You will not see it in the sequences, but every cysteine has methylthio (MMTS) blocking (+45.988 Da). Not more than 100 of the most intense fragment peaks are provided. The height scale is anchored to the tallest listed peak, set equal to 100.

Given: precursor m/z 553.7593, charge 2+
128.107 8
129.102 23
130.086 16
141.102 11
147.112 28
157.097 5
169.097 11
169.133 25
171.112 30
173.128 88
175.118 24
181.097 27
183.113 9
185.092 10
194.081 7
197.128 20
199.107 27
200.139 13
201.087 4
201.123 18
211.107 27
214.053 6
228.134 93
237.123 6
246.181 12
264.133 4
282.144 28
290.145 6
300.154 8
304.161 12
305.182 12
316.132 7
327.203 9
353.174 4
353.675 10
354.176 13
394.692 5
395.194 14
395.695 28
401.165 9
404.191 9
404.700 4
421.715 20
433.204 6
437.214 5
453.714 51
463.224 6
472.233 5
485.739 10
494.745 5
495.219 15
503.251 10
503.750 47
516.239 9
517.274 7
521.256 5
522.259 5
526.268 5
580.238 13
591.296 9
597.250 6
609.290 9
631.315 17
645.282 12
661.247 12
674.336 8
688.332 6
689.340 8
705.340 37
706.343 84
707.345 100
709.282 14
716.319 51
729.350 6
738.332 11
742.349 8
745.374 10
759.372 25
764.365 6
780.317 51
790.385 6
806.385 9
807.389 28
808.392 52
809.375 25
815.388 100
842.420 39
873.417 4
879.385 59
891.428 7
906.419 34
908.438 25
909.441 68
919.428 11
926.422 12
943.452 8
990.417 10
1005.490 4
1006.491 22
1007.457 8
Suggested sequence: VQVAEM(+15.99)EER
Conf.: 0.99
PTMs: oxidation on M6; Elemental formula: C44H75N13O18S; Calculated monoisotopic mass: 1105.5074 Da; Precursor mass error: -3.0 ppm; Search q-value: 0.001; Species: Marchantia polymorpha; Order not shown by the fragments: V1-Q2
Interpreted peaks: 175.118 (y1), 200.139 (a2), 211.107 (b2-17), 228.134 (b2), 304.161 (y2), 327.203 (b3), 433.204 (y3), 495.219 (y8-18^2), 516.239 (y4-64), 580.238 (y4), 645.282 (y5-64), 709.282 (y5), 716.319 (y6-64), 780.317 (y6), 815.388 (y7-64), 879.385 (y7), 943.452 (y8-64), 990.417 (y8-17)
Probable co-eluting peptide: VPTTPSTDSAK (2+), giving 147.112 (y1), 197.128 (b2), 305.182 (y3), 521.256 (y5), 705.340 (y7), 806.385 (y8)

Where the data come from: The biological source of the sample is Marchantia polymorpha. Cleavage enzyme: trypsin. Mass spectrometer Orbitrap Exploris 480, fragmentation HCD.